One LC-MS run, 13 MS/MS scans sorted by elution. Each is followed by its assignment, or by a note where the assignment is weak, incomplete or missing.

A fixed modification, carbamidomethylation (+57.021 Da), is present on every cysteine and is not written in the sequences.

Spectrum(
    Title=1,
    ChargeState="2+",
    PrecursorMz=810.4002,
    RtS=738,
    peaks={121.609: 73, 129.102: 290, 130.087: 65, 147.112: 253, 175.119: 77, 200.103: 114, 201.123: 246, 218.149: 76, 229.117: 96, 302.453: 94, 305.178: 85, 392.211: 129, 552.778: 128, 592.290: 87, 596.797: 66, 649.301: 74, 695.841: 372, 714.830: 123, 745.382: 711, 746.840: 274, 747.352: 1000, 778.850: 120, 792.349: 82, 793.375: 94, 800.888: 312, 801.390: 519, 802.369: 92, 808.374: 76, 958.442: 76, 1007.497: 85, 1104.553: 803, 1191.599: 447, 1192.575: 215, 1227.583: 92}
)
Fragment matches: 129.102 y1-H2O | 130.087 y1-NH3 | 147.112 y1 | 200.103 int. AQ | 201.123 a2 | 218.149 y2 | 229.117 b2 | 305.178 y3 | 392.211 y4 | 552.778 y11^2+ | 592.290 y6 | 649.301 b13-NH3^2+ | 695.841 y14^2+ | 745.382 y15^2+ | 800.888 precursor-H2O^2+ | 801.390 precursor-NH3^2+ | 808.374 y8 | 1007.497 y10 | 1104.553 y11 | 1227.583 b12
Peptide: EVAQSPAKTDAESSAK with an M+1 precursor, 99%
Backbone bonds with an ion: 10 of 15
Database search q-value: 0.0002
Measured neutral mass: 1618.786 Da (M+1 peak)
Order taken from the database: A3-S5, A7-K8, T9-D10, A11-E12

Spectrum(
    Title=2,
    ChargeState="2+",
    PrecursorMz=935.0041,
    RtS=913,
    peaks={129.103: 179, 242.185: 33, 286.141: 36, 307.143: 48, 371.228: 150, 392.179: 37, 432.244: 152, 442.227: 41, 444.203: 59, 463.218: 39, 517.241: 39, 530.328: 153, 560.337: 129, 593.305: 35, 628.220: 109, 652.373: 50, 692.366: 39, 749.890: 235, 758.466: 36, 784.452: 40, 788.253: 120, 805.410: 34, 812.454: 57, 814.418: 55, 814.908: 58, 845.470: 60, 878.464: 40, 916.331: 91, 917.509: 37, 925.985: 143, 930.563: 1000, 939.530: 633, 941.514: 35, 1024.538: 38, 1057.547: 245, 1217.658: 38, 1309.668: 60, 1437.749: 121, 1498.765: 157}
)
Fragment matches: 129.103 y1-H2O | 242.185 b2 | 286.141 int. N(deam)GI | 371.228 b3 | 432.244 y4 | 442.227 int. PESK | 560.337 y5 | 692.366 y13-H2O^2+ | 749.890 y14^2+ | 784.452 a7 | 805.410 y15-H2O^2+ | 812.454 b7 | 814.418 y15^2+ | 845.470 y8 | 878.464 y16^2+ | 925.985 precursor-H2O^2+ | 1024.538 b9 | 1057.547 y10 | 1309.668 b12 | 1437.749 b13 | 1498.765 y14
Peptide: IKEPESKPN(deam)GIDKPTSK, 90%
Error: +2.4 ppm
Backbone bonds with an ion: 7 of 16
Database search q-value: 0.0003
Measured neutral mass: 1867.994 Da
Order taken from the database: P4-K7, P8-N9, G10-D12, P14-K17

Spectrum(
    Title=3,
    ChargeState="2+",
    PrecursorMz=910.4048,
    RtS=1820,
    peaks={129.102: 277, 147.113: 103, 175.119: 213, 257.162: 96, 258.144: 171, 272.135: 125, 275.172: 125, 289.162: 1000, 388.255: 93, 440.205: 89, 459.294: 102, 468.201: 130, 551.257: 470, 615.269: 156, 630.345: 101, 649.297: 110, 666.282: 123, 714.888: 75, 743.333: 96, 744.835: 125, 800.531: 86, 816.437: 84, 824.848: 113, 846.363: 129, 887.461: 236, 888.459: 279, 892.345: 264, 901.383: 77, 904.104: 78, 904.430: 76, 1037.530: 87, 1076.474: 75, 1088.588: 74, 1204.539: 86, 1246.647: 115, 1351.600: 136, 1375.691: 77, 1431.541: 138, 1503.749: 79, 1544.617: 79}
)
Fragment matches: 129.102 y1-H2O | 147.113 y1 | 257.162 y2-H2O | 258.144 y2-NH3 | 275.172 y2 | 388.255 y3 | 440.205 a4 | 459.294 y4 | 468.201 b4 | 615.269 b5 | 743.333 b6 | 744.835 y12^2+ | 824.848 y13^2+ | 901.383 precursor-NH3^2+ | 1076.474 y9 | 1204.539 y10 | 1351.600 y11 | 1431.541 b12 | 1544.617 b13
Peptide: VACHFQEEDDEALQK with an M+1 precursor, 99%
Backbone bonds with an ion: 9 of 14
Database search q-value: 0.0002
Measured neutral mass: 1818.795 Da (M+1 peak)
Order taken from the database: V1-A2, E7-E11

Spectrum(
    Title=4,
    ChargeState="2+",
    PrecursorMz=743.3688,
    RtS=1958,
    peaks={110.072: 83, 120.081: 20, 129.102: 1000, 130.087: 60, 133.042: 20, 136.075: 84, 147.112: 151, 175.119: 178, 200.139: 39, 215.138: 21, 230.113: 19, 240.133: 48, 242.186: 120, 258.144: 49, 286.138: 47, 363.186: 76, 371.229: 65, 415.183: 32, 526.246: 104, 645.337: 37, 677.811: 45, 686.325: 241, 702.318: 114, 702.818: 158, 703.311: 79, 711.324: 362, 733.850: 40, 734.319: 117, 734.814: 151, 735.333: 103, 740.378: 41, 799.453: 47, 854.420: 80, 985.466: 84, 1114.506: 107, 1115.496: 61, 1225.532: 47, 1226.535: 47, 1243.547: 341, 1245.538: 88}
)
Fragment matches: 129.102 y1-H2O | 130.087 y1-NH3 | 136.075 imm(Y) | 147.112 y1 | 242.186 b2 | 258.144 y2-H2O | 363.186 y3 | 371.229 b3 | 526.246 y4 | 677.811 y11-NH3^2+ | 686.325 y11^2+ | 733.850 precursor-H2O^2+ | 740.378 y6 | 854.420 y7 | 985.466 y8 | 1114.506 y9 | 1225.532 y10-H2O | 1226.535 y10-NH3 | 1243.547 y10
Peptide: IKEEMNTLYSEK with an M+1 precursor, 99%
Backbone bonds with an ion: 9 of 11
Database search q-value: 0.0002
Measured neutral mass: 1484.723 Da (M+1 peak)
Order taken from the database: T7-L8, S10-E11

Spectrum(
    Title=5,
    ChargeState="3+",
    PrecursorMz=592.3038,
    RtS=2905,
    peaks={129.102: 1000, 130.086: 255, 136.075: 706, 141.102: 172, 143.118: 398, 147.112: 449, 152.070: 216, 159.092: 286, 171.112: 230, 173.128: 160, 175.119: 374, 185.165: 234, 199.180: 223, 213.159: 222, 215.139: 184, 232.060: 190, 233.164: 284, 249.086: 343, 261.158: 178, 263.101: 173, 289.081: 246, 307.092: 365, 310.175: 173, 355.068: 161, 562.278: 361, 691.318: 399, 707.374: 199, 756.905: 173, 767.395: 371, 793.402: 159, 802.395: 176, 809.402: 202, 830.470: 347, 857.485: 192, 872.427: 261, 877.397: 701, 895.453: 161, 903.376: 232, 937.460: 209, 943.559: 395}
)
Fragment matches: none
Peptide: no reliable match
Measured neutral mass: 1773.890 Da

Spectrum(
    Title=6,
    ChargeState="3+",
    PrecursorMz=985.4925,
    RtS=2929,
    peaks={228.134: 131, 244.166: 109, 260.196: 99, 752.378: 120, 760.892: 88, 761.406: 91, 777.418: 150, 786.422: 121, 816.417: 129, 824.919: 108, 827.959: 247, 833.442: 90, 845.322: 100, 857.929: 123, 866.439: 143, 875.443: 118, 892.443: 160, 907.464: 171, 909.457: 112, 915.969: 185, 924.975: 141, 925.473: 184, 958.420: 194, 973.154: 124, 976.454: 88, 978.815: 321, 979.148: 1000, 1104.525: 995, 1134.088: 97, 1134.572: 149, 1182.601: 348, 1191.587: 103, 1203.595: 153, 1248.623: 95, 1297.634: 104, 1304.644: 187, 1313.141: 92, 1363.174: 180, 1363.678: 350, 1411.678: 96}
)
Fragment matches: 228.134 b2 | 260.196 y2 | 752.378 b13-NH3^2+ | 760.892 b13^2+ | 777.418 y6 | 824.919 b14^2+ | 866.439 b15-H2O^2+ | 875.443 b15^2+ | 892.443 y7 | 915.969 b16-H2O^2+ | 924.975 b16^2+ | 925.473 b8-NH3 | 978.815 precursor-H2O^3+ | 979.148 precursor-NH3^3+ | 1104.525 y9 | 1191.587 y20^2+ | 1203.595 y10 | 1304.644 y11 | 1363.174 y23^2+ | 1363.678 y23^2+ isotope
Peptide: QVTELDKQAEHLQQTVPDDKMEEIK with an M+2 precursor, 90%
Backbone bonds with an ion: 9 of 24
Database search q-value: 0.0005
Measured neutral mass: 2953.456 Da (M+2 peak)
Order taken from the database: Q1-V2, T3-L5, D6-Q13, P17-D18, K20-E23, I24-K25

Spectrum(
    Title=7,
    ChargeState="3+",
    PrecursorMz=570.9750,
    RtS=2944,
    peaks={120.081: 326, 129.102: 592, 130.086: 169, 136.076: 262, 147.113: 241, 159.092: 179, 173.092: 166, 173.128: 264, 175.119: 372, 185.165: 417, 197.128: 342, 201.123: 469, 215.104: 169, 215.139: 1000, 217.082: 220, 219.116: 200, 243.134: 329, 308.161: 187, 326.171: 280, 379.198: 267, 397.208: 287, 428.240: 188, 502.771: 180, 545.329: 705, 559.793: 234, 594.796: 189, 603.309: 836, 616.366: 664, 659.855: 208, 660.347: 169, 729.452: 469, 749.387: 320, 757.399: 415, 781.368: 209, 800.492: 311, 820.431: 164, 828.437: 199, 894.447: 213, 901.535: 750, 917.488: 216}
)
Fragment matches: 120.081 imm(F) | 175.119 y1 | 185.165 a2
Peptide: LVDFGVSSHLAATHVR with an M+2 precursor, 30% or none of these, 70%
Measured neutral mass: 1709.903 Da (M+2 peak)

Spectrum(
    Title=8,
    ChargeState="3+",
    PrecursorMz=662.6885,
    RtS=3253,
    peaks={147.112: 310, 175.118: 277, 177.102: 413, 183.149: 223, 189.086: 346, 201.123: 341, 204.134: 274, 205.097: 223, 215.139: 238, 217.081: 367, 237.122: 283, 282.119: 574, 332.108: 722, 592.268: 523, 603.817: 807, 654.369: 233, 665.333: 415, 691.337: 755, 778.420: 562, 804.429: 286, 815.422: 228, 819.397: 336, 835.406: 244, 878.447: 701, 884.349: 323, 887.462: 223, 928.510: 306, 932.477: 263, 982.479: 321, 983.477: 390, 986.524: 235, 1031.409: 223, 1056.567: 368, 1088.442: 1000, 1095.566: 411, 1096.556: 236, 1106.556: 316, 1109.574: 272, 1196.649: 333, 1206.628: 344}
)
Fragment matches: 147.112 y1 | 204.134 y2 | 282.119 b3 | 603.817 y12^2+ | 665.333 b7 | 691.337 y7 | 778.420 b8 | 804.429 y8 | 1109.574 y11 | 1206.628 y12
Peptide: SGHLQAALPPAHLVADAMGK with an M+2 precursor, 90%
Backbone bonds with an ion: 8 of 19
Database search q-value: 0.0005
Measured neutral mass: 1985.044 Da (M+2 peak)
Order taken from the database: S1-H3, L4-A7, P10-H12, V14-M18

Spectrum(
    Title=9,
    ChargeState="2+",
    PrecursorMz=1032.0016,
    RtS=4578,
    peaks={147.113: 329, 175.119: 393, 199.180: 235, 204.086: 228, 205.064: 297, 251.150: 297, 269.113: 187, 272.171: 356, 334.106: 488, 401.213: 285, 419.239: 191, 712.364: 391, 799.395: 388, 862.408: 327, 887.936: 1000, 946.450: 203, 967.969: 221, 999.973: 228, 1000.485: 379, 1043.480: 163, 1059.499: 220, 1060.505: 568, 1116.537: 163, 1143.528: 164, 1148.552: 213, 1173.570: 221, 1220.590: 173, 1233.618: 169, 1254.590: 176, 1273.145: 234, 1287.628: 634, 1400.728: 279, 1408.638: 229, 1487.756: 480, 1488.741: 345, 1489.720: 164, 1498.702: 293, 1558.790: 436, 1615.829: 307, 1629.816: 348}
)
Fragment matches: 175.119 y1 | 205.064 b2 | 272.171 y2 | 334.106 b3 | 401.213 y3 | 712.364 y6 | 799.395 y7 | 946.450 y8 | 1043.480 y9-NH3 | 1060.505 y9 | 1116.537 b11 | 1173.570 y10 | 1287.628 y11 | 1400.728 y12 | 1487.756 y13 | 1558.790 y14 | 1629.816 y15
Peptide: M(ox)GEVAASINLNFSPVDEPR with an M+1 precursor, 99%
Backbone bonds with an ion: 15 of 18
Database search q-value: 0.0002
Measured neutral mass: 2061.989 Da (M+1 peak)
Order taken from the database: M1-G2, P14-D16

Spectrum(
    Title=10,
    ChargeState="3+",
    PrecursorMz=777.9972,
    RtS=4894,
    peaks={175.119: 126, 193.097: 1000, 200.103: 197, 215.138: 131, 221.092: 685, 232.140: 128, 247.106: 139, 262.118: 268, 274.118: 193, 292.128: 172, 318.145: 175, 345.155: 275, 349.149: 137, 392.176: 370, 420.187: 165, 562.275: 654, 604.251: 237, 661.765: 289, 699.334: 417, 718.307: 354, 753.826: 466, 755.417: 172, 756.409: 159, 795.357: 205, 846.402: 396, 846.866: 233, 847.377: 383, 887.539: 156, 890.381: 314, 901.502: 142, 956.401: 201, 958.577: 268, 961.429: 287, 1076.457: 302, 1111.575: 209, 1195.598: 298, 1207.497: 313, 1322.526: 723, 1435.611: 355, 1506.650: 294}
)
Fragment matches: 175.119 y1 | 193.097 a2 | 200.103 int. AGA | 221.092 b2 | 232.140 y2 | 274.118 b3-H2O | 292.128 b3 | 345.155 int. SWA | 349.149 b4 | 420.187 b5 | 562.275 y5 | 604.251 y10^2+ | 661.765 y11^2+ | 699.334 y6 | 718.307 y12^2+ | 753.826 y13^2+ | 846.402 y7 | 846.866 y14^2+ | 890.381 y15^2+ | 961.429 y8 | 1076.457 y9 | 1207.497 y10 | 1322.526 y11 | 1435.611 y12 | 1506.650 y13
Peptide: GYAGAMSWAIDMDDFHGICGR with an M+2 precursor, 99%
Backbone bonds with an ion: 17 of 20
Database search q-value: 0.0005
Measured neutral mass: 2330.970 Da (M+2 peak)
Order taken from the database: G1-Y2, G17-C19

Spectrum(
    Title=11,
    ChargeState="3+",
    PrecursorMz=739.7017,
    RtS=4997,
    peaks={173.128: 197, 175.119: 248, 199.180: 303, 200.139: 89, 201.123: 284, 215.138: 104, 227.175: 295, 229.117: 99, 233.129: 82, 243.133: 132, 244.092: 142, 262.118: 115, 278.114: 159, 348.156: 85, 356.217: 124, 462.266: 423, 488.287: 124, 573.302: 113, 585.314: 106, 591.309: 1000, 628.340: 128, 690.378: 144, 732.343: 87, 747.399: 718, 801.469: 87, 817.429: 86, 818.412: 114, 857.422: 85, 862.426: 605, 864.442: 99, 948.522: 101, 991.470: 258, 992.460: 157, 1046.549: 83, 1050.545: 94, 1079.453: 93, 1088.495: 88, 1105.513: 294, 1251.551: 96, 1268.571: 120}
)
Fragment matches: 173.128 int. SL-CO | 175.119 y1 | 199.180 a2 | 201.123 int. SL | 227.175 b2 | 229.117 int. VE | 244.092 int. NE | 262.118 int. FN | 278.114 int. YN | 348.156 int. PYS | 462.266 y4 | 488.287 b4 | 573.302 y5-H2O | 591.309 y5 | 690.378 y6 | 747.399 y7 | 817.429 b7-H2O | 818.412 b7-NH3 | 862.426 y8 | 948.522 b8 | 991.470 y9 | 1105.513 y10 | 1251.551 y11-NH3 | 1268.571 y11
Peptide: LLFNPYSLYNEDGVESSIR with an M+1 precursor, 99%
Backbone bonds with an ion: 11 of 18
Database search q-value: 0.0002
Measured neutral mass: 2216.083 Da (M+1 peak)
Order taken from the database: F3-N4, P5-L8, S16-I18

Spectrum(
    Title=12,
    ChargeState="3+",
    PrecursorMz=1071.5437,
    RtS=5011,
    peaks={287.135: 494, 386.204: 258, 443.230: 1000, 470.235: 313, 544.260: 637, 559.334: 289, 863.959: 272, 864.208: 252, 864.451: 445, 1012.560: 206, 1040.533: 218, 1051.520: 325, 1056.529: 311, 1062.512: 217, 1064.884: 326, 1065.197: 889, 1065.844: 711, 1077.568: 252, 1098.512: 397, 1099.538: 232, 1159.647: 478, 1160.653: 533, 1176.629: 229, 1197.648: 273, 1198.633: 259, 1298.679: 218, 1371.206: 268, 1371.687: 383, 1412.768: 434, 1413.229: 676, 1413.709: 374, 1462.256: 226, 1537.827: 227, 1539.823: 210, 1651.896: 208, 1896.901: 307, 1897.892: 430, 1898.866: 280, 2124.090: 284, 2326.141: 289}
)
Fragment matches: 386.204 y6^2+ | 443.230 y7^2+ | 470.235 b4 | 544.260 y9^2+ | 559.334 y4 | 1040.533 b9 | 1064.884 precursor-H2O^3+ | 1065.197 precursor-NH3^3+ | 1371.206 y24^2+ | 1897.892 y17-NH3 | 2124.090 b19 | 2326.141 b21
Peptide: RPTDTQELVQQVLSLATQDSDNPDLRDR with an M+2 precursor, 60% or none of these, 40%
Measured neutral mass: 3211.609 Da (M+2 peak)

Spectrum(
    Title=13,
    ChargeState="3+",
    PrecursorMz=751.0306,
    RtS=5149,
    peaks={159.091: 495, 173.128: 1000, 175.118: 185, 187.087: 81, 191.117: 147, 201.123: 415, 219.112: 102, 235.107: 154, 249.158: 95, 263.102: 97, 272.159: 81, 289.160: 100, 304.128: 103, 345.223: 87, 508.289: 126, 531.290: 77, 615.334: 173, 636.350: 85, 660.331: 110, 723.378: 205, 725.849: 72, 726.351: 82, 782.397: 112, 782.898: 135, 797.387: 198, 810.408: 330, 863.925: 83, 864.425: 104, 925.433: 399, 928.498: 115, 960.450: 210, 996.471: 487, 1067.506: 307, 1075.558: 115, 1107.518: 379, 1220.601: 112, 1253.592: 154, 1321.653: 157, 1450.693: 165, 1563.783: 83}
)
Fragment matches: 173.128 a2 | 175.118 y1 | 201.123 b2 | 272.159 b3 | 289.160 y2 | 531.290 y4 | 660.331 y5 | 725.849 y11^2+ | 726.351 y11^2+ isotope | 782.397 y12^2+ | 782.898 y12^2+ isotope | 797.387 y6 | 863.925 y13^2+ | 864.425 y13^2+ isotope | 960.450 y7 | 1107.518 y8 | 1220.601 y9 | 1321.653 y10 | 1450.693 y11 | 1563.783 y12
Peptide: SIASYYIETIFYHELENR with an M+3 precursor, 90%
Backbone bonds with an ion: 14 of 17
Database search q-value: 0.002
Measured neutral mass: 2250.070 Da (M+3 peak)
Order taken from the database: S1-I2, S4-Y5, L15-E16

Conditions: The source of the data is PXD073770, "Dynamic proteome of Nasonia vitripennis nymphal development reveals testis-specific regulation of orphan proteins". In terms of species, the sample is from Nasonia vitripennis. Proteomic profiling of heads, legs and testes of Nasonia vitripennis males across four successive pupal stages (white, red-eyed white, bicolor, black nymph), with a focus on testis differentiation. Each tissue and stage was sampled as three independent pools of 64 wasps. Tissues crushed in liquid nitrogen, lysed in PBS with 0.1% SDS and protease inhibitors; 15 µg short-run SDS-PAGE, single band in-gel reduced, alkylated, trypsin-digested; label-free nanoLC-MS/MS on Q Exactive HF. Protease: trypsin. Source instrument: Q Exactive HF.